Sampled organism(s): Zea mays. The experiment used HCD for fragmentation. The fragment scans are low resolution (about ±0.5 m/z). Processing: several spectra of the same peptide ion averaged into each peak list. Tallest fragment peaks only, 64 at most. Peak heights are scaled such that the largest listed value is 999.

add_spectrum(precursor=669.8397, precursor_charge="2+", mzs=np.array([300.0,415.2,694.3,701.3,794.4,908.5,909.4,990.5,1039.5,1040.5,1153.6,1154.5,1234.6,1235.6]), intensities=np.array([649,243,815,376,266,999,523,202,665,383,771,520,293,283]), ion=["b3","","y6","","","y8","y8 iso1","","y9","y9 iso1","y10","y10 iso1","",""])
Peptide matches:
- NANMDVLYLSAK [90%]
PTMs: none; Elemental formula: C58H95N15O19S; Monoisotopic mass: 1337.6649 Da; Explained intensity: 76%; Order taken from the database: N1-A2, D5-V6, L7-K12